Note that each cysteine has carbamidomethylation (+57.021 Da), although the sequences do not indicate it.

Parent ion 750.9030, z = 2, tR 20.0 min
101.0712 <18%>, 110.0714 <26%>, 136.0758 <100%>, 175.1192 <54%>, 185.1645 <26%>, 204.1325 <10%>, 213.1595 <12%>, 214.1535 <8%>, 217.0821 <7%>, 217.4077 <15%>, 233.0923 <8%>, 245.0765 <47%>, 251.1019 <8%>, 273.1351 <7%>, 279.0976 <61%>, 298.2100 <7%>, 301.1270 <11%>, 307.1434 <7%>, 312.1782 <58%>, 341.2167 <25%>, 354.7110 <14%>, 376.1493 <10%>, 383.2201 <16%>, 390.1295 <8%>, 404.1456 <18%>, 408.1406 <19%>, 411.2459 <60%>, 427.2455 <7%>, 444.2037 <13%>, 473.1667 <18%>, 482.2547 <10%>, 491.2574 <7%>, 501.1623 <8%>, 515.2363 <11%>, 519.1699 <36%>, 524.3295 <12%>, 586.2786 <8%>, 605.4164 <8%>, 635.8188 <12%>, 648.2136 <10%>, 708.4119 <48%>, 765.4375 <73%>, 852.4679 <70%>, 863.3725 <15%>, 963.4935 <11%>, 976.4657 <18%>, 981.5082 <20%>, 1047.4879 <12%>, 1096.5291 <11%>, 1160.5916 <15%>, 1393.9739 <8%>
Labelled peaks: 307.1434 = y2, 444.2037 = y3, 515.2363 = y4, 586.2786 = y5, 863.3725 = y7, 976.4657 = y8, 1047.4879 = y9, 1160.5916 = y10, 213.1595 = b2, 341.2167 = b3, 185.1645 = a2, 298.2100 = LAI internal, 101.0712 = immonium Q, 110.0714 = immonium H, 136.0758 = immonium Y
Candidates:
#1 IVQLAINYAAHCK: 0.99
Error: -0.3 ppm; Explained intensity: 28%; Cleavages seen: 9 of 12; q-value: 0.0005; Source protein: Histone H4 (H312_00327, A0A059F5M5); Protein positions: 70-82; Order taken from the database: I1-V2, N7-Y8, C12-K13

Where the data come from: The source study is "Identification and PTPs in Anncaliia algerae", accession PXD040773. Sample from Anncaliia algerae. Sample conditions: material: purified polar tubes from germinated spores; extract: sequential extract: 2.5% SDS, then 2.5% SDS with 100 mM DTT. The protease here was trypsin. The instrument in this experiment was Q Exactive HF; ions were fragmented by HCD.